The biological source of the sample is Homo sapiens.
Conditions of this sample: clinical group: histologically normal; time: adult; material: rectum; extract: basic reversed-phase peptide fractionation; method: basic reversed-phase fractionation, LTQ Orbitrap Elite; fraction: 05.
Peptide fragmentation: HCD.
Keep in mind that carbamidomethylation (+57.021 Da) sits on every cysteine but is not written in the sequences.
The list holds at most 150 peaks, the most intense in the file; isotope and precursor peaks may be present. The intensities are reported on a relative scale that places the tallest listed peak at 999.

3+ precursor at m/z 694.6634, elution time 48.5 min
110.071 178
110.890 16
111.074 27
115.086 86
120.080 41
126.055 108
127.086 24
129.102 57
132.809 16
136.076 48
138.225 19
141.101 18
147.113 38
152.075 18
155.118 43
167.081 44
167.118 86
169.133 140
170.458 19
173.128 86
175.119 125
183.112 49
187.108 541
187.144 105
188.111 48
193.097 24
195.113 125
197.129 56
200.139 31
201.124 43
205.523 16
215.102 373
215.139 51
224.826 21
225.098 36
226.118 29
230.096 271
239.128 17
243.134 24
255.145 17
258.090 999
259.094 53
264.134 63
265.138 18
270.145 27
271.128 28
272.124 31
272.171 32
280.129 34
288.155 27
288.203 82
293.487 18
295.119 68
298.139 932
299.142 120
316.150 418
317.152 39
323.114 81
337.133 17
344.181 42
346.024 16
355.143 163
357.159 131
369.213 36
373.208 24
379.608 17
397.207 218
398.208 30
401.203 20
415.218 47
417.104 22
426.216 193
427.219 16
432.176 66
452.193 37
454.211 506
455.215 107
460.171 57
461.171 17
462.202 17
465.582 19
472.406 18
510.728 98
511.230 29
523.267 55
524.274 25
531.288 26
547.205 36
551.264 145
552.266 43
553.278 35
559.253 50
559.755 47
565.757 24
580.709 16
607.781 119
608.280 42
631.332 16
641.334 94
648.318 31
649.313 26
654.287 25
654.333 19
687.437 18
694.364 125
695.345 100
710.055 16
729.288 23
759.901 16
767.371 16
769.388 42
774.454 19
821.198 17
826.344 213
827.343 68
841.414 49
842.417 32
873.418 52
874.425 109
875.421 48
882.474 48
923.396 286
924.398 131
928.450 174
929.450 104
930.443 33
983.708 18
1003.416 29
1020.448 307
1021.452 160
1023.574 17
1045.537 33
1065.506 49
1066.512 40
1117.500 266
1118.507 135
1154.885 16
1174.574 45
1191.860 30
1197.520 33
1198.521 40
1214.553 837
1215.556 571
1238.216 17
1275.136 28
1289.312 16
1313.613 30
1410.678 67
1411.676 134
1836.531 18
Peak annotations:
110.071  H immonium
111.074  H immonium iso1
167.118  int. PP-CO
169.133  int. VP-CO
173.128  int. VT-CO
175.119  y1
183.112  int. VT-H2O
187.108  a2
188.111  a2 iso1
195.113  int. PP
197.129  int. VP
201.124  int. VT
215.102  b2
230.096  int. PC-CO
255.145  y2-NH3
258.090  int. PC
259.094  int. PC iso1
272.171  y2
288.155  a3
298.139  b3-H2O
299.142  b3-H2O iso1
316.150  b3
317.152  b3 iso1
355.143  int. PCP
357.159  int. VPC
397.207  b4-H2O
398.208  b4-H2O iso1
415.218  b4
452.193  int. PPPC
454.211  int. VPCP
455.215  int. VPCP iso1
462.202  y7^2+
510.728  y8^2+
511.230  y8^2+ iso1
551.264  int. PCPVP
552.266  int. PCPVP iso1
559.253  y9^2+
559.755  y9^2+ iso1
607.781  y10^2+
608.280  y10^2+ iso1
648.318  int. PCPVPP
654.287  b6-H2O
729.288  y5
826.344  y6
827.343  y6 iso1
923.396  y7
924.398  y7 iso1
1003.416  y8-NH3
1020.448  y8
1021.452  y8 iso1
1117.500  y9
1118.507  y9 iso1
1197.520  y10-NH3
1198.521  y10-NH3 iso1
1214.553  y10
1215.556  y10 iso1
1313.613  y11
1410.678  y12
Possible sequences:
1. DVTVPCPVPPPPPCCHPR, probability 0.99
Formula: C90H140N26O25S3 | Calculated monoisotopic mass: 2080.9645 Da | Bonds covered: 13 of 17 | Neutral mass: 2080.968 Da